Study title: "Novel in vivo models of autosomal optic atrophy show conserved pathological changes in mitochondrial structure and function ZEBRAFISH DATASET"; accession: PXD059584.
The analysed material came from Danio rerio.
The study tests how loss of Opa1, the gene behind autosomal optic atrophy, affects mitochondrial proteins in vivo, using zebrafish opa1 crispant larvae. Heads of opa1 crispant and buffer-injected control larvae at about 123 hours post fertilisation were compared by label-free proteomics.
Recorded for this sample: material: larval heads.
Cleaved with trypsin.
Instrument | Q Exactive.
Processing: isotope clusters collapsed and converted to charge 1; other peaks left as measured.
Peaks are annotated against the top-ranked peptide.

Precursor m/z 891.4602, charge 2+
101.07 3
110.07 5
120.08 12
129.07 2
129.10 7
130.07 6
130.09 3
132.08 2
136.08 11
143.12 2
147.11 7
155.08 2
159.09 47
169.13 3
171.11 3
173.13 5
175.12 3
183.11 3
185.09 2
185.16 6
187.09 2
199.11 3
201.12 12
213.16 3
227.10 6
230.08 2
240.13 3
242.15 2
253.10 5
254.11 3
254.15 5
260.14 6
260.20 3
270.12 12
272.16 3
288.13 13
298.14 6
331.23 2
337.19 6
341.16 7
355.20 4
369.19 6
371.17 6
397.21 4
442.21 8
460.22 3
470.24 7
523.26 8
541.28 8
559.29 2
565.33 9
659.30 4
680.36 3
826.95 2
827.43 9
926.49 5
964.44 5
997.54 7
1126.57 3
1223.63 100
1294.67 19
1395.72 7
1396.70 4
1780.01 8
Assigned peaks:
120.08,imm. F
129.10,y1-H2O
130.09,y1-NH3
143.12,internal-AV-CO
147.11,y1
159.09,imm. W
171.11,internal-AV
173.13,a2
183.11,b2-H2O
199.11,internal-PE-CO
201.12,b2
227.10,internal-PE
260.14,internal-TW-CO
260.20,y2
270.12,internal-TW-H2O
288.13,internal-TW
298.14,internal-APE
331.23,y3
369.19,b3-H2O
397.21,internal-PEAV
460.22,internal-TWTA
470.24,b4-H2O
541.28,b5-H2O
559.29,b5
565.33,y5
659.30,internal-PEAVFD
680.36,y6
827.43,y7
926.49,y8
997.54,y9
1126.57,y10
1223.63,y11
1294.67,y12
1395.72,y13
Proposed sequence: VTWTAPEAVFDSFALK 0.99
Calculated monoisotopic mass: 1780.9036 Da | Mass error: +1.3 ppm | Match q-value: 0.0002 | Protein match: Tenascin isoform X1 (tncb, A0AC58JH92) | Position in protein: 1248-1263 | Protein's organism: Danio rerio